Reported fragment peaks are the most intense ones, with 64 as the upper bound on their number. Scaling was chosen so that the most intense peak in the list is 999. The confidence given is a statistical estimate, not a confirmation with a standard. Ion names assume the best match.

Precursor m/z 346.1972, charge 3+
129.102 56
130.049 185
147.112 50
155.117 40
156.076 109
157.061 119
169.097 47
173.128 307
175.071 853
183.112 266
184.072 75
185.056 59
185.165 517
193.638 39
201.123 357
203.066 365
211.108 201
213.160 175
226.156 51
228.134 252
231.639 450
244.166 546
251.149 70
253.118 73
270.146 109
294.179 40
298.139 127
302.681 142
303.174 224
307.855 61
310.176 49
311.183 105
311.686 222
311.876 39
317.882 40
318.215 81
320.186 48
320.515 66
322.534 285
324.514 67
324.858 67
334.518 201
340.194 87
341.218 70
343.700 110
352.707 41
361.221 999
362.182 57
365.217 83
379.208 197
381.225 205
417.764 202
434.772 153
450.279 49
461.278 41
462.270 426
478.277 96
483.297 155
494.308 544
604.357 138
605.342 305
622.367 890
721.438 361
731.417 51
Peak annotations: 147.112 -> y1, 244.166 -> y2, 381.225 -> y3, 494.308 -> y4, 622.367 -> y5, 311.686 -> y5^2+, 721.438 -> y6, 361.221 -> y6^2+, 417.764 -> y7^2+, 461.278 -> y8^2+, 307.855 -> y8^3+, 203.066 -> b2, 129.102 -> y1-H2O, 226.156 -> y2-H2O, 605.342 -> y5-NH3, 303.174 -> y5-NH3^2+, 352.707 -> y6-NH3^2+, 185.056 -> b2-H2O, 298.139 -> b3-H2O, 175.071 -> a2, 340.194 -> p-H2O^3+, 173.128 -> internal SL-CO, 183.112 -> internal SL-H2O, 185.165 -> internal LV-CO, 201.123 -> internal SL, 213.160 -> internal LV, 228.134 -> internal VQ, 251.149 -> internal IH, 341.218 -> internal LVQ, 379.208 -> internal QIH, 478.277 -> internal VQIH
Match: DSLVQIHPK
How sure: 0.99
Modified residues: none | Elemental formula: C46H77N13O14 | Precursor error: -1.5 ppm | Intensity explained: 69% | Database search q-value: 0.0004 | Protein match: Pre-mRNA-splicing factor prp12 (prp12, Q9UTT2) | Location: 539-547 | Residues whose order the peaks leave open: none

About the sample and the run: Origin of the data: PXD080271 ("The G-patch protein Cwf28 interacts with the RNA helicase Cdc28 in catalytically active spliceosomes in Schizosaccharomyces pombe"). Species sampled: Schizosaccharomyces pombe. The study asks which proteins associate with the essential fission yeast G-patch protein Cwf28, to place it within the spliceosome. Native Cwf28-containing complexes were isolated by tandem affinity purification from a TAP-tagged strain and identified by LC-MS/MS. Two biological replicates were each measured in technical duplicate, with no control pulldown. The sample: strain: h- cwf28-TAP::KanMX4; genotype: Cwf28 C-terminally TAP-tagged; material: tandem affinity purification eluate from cells; treatment: bait: Cwf28-TAP; medium: YE + 5S, 32 °C; extract: tandem affinity purification, tryptic digest. Proteins were digested with trypsin. Precursors were fragmented using HCD; instrument: LTQ Orbitrap Elite.